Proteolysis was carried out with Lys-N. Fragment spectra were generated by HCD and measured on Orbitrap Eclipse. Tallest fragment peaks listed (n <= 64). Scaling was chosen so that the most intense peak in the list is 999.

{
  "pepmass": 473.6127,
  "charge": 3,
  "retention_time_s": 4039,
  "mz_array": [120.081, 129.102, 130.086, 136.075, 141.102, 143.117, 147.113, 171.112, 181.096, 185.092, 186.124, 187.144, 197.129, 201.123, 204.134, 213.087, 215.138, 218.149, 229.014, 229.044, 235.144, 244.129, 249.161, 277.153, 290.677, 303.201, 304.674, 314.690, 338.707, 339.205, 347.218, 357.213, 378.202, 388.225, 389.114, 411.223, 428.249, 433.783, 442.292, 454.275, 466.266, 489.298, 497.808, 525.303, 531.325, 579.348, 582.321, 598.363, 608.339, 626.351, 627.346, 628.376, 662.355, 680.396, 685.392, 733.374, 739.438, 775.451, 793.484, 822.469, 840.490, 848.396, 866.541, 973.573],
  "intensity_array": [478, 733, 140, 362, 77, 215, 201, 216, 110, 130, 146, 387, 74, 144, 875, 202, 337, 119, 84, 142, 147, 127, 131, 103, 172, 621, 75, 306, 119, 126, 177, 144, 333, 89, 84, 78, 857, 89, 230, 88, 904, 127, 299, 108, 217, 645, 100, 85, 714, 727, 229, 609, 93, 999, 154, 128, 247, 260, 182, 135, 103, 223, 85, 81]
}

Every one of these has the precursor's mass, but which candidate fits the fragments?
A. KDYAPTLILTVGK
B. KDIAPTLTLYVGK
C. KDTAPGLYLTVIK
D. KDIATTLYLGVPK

Best fit: B
Compare the matched b and y ions: 4 for A, 14 for B, 2 for C and 5 for D.

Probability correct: 0.99
Peaks accounted for: 129.10 (y1-H2O), 130.09 (y1-NH3), 136.08 (immonium Y), 147.11 (y1), 186.12 (y2-H2O), 187.14 (int. TL-CO), 197.13 (int. TL-H2O), 204.13 (y2), 215.14 (int. TL), 244.13 (b2), 249.16 (int. LY-CO), 277.15 (int. LY), 303.20 (y3), 304.67 (b6-H2O^2+), 339.21 (b3-H2O), 357.21 (b3), 378.20 (int. TLY), 411.22 (b4-NH3), 428.25 (b4), 466.27 (y4), 525.30 (b5), 579.35 (y5), 608.34 (b6-H2O), 626.35 (b6), 680.40 (y6), 739.44 (b7), 793.48 (y7), 822.47 (b8-H2O), 840.49 (b8), 973.57 (y9-H2O)